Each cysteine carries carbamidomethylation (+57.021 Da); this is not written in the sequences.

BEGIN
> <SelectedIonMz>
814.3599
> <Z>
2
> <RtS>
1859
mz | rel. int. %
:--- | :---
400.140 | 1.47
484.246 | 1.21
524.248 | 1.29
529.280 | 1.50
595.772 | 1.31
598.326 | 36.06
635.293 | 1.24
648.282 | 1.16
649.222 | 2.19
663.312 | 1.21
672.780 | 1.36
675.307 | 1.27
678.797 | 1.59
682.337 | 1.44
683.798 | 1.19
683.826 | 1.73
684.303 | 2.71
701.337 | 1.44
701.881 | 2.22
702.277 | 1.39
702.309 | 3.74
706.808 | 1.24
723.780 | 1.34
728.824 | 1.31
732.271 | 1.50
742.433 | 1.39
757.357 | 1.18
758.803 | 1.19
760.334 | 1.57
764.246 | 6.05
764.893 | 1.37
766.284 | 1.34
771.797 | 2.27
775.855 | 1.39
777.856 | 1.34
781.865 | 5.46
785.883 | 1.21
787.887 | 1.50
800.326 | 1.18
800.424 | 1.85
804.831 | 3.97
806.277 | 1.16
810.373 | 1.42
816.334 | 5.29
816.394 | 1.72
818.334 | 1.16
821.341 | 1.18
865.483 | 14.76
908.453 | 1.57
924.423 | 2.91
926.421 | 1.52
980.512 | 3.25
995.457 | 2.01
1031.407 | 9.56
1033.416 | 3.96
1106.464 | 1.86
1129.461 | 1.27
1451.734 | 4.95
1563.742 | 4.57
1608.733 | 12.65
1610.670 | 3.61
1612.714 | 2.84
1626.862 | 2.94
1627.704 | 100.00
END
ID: MEEDKANFENLCK, probability 0.90
Chemical formula: C67H106N18O25S2
Precursor mass error: +2.1 ppm
Bond coverage: 4 of 12
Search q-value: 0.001
Protein match: Heat shock protein 90, alpha (cytosolic), class B member 1 (hsp90ab1, A0A8C9ZT55)
Stretches of unproven order: M1-K5, E9-K13
Fragment ions:
ion	m/z
p	1627.704
y7	924.423
y8	995.457
y6	810.373
y11-H2O^2	675.307
y5	663.312
b7-H2O	800.326
b7	818.334
Looks chimeric with: GSGDTCADPGIPPGATR/2 at m/z 814.87, with y6 598.326, b7 649.222, b8 764.246, y9 865.483, y10 980.512, b11 1031.407

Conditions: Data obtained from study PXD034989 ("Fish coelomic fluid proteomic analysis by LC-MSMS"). Digestion enzyme: trypsin. MS/MS acquired on timsTOF Pro.